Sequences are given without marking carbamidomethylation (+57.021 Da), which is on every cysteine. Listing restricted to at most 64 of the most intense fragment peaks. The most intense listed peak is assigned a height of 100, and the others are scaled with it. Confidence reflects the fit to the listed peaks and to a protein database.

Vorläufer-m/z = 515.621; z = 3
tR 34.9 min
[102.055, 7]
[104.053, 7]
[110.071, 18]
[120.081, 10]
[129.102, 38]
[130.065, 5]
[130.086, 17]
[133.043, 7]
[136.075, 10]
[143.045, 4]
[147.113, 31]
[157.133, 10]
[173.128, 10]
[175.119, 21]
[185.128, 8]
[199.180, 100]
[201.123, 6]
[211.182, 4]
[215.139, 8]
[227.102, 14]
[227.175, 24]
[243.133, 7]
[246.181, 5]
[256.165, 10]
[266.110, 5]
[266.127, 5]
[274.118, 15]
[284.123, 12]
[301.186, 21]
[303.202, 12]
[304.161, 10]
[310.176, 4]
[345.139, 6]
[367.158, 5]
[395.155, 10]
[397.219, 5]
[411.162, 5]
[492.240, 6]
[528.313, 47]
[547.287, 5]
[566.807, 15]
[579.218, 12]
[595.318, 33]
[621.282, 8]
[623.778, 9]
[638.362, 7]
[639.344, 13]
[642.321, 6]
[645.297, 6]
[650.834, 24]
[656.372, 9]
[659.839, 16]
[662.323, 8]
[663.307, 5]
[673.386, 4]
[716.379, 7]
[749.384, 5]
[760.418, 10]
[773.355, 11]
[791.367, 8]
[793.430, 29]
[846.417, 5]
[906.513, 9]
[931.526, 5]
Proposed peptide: LLEGPELHQPQGVK
Reliability: 0.99
Modified residues: none
Theoretical neutral mass: 1543.8358 Da
Matched intensity: 59%
Explained peaks:
[102.055, 7] <imm E>
[104.053, 7] <?>
[110.071, 18] <imm H>
[120.081, 10] <?>
[129.102, 38] <y1-18>
[130.065, 5] <?>
[130.086, 17] <y1-17>
[133.043, 7] <?>
[136.075, 10] <?>
[143.045, 4] <?>
[147.113, 31] <y1>
[157.133, 10] <?>
[173.128, 10] <?>
[175.119, 21] <?>
[185.128, 8] <?>
[199.180, 100] <a2>
[201.123, 6] <?>
[211.182, 4] <?>
[215.139, 8] <int LE-28>
[227.102, 14] <int PE>
[227.175, 24] <b2>
[243.133, 7] <int LE>
[246.181, 5] <y2>
[256.165, 10] <?>
[266.110, 5] <?>
[266.127, 5] <?>
[274.118, 15] <?>
[284.123, 12] <int EGP>
[301.186, 21] <?>
[303.202, 12] <y3>
[304.161, 10] <?>
[310.176, 4] <?>
[345.139, 6] <?>
[367.158, 5] <?>
[395.155, 10] <?>
[397.219, 5] <y7(2+)>
[411.162, 5] <?>
[492.240, 6] <?>
[528.313, 47] <y5>
[547.287, 5] <?>
[566.807, 15] <y10(2+)>
[579.218, 12] <?>
[595.318, 33] <y11(2+)>
[621.282, 8] <?>
[623.778, 9] <?>
[638.362, 7] <?>
[639.344, 13] <?>
[642.321, 6] <?>
[645.297, 6] <?>
[650.834, 24] <y12-18(2+)>
[656.372, 9] <y6>
[659.839, 16] <y12(2+)>
[662.323, 8] <?>
[663.307, 5] <?>
[673.386, 4] <?>
[716.379, 7] <y13(2+)>
[749.384, 5] <?>
[760.418, 10] <?>
[773.355, 11] <?>
[791.367, 8] <?>
[793.430, 29] <y7>
[846.417, 5] <?>
[906.513, 9] <y8>
[931.526, 5] <?>

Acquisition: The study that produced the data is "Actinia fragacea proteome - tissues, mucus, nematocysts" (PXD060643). Sample: Actinia fragacea. Sample details: material: nematocysts; extract: SDT buffer protein extract, trypsin digest. Digestion: trypsin. These spectra were measured on Q Exactive HF.